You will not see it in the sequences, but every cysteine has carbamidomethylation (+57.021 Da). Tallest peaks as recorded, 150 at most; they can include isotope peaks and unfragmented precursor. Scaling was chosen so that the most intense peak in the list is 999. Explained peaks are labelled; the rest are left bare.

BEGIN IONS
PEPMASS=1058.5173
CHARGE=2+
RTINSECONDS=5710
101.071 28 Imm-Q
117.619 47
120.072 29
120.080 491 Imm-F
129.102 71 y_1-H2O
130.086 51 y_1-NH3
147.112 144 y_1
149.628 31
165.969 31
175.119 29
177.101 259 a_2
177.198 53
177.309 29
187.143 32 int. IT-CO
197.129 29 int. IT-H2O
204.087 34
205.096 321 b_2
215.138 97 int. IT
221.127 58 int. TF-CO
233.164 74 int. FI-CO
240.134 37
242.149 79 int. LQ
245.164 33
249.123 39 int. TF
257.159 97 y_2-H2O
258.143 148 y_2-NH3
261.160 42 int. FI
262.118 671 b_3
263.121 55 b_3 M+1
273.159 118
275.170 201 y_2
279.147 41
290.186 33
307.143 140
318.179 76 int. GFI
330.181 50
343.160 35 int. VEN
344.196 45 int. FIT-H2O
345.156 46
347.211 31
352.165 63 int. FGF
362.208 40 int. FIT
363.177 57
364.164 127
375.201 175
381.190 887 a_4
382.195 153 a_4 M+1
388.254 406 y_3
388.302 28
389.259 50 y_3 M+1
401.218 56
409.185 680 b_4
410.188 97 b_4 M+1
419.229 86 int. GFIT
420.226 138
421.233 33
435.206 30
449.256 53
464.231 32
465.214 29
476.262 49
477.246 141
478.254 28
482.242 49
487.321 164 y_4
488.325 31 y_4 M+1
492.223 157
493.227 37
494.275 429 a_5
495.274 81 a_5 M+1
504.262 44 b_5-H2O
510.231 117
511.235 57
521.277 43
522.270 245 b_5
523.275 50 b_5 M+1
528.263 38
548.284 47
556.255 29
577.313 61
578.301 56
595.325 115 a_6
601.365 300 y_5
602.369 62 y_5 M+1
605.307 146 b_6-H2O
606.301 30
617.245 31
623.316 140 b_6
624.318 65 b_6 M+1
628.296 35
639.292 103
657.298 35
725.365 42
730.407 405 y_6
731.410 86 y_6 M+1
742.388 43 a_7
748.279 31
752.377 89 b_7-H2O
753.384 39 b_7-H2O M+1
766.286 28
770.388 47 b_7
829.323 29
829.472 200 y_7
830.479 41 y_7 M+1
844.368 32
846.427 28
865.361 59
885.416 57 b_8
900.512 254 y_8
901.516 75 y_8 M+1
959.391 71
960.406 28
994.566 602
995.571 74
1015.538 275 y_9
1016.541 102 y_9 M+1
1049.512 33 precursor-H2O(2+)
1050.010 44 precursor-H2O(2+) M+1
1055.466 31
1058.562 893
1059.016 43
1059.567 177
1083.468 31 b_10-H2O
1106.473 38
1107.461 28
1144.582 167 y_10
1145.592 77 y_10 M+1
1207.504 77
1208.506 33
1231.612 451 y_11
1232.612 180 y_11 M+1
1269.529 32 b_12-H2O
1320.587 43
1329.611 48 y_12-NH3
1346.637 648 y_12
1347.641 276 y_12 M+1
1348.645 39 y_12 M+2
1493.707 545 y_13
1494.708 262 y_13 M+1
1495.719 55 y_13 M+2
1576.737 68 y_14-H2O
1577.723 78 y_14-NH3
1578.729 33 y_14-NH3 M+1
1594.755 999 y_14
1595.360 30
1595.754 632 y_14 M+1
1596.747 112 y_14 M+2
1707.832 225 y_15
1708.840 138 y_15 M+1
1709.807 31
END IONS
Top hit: GFGFITFDSEDAVENVLQK - 99%
PTMs: none
Chemical formula: C96H142N22O32
Theoretical neutral mass: 2115.0161 Da
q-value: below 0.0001
From protein: RRM domain-containing protein (AXG93_3617s1200, A0A176WDB5)
Taxon: Marchantia polymorpha
Neutral mass: 2115.020 Da

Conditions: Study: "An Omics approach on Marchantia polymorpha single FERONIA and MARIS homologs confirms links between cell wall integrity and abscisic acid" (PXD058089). The biological material was derived from Marchantia polymorpha. Recorded for this sample: run type: fraction series; material: thallus with rhizoids; pooled conditions: Tak-1, Tak-2, Mpfer-1, Mpmri-1; extract: strong cation exchange fractionation; fraction: SCX fraction 8. Proteolysis was carried out with trypsin. Which instrument and fragmentation? Q Exactive Plus and HCD.